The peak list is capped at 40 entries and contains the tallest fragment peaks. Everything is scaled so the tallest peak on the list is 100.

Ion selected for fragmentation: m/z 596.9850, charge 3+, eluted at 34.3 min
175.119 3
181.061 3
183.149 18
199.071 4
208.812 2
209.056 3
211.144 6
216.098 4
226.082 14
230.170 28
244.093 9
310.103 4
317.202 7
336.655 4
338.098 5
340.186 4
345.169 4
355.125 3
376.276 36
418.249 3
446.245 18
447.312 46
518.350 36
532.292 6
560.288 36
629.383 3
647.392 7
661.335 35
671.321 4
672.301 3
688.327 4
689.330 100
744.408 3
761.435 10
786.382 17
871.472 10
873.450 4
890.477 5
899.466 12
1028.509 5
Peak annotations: 183.15 -> internal-PI-CO, 211.14 -> internal-PI, 216.10 -> internal-EN-CO, 226.08 -> internal-EN-H2O, 230.17 -> intact tag, 244.09 -> internal-EN, 317.20 -> b1, 340.19 -> internal-EPI, 376.28 -> y1, 418.25 -> a2, 446.25 -> b2, 447.31 -> y2, 518.35 -> y3, 532.29 -> a3, 560.29 -> b3, 629.38 -> y4-H2O, 647.39 -> y4, 661.34 -> a4, 671.32 -> b4-H2O, 672.30 -> b4-NH3, 689.33 -> b4, 744.41 -> y5-NH3, 761.44 -> y5, 786.38 -> b5, 871.47 -> a6, 873.45 -> y6-NH3, 890.48 -> y6, 899.47 -> b6, 1028.51 -> b7
Putative peptide: (tmt)-SENEPIENEAAK(tmt) - confident, 99%
Modifications: a TMT 6/10/11-plex tag on the N-terminus and a TMT 6/10/11-plex tag on K12; Error: +1.4 ppm; Backbone bonds with an ion: 11 of 11; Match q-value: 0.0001; Protein match: Succinate--CoA ligase [GDP-forming] subunit beta, mitochondrial (SUCLG2, Q96I99); Protein positions: 280-291; Taxon: Homo sapiens; Observed mass: 1787.933 Da

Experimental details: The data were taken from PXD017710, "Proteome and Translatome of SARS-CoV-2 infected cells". Origin (species): Homo sapiens. Sample details: run type: fraction series; material: cells; fraction: 1. Protease for the digest: trypsin. Peptides were fragmented with HCD and the spectra were recorded on Q Exactive HF.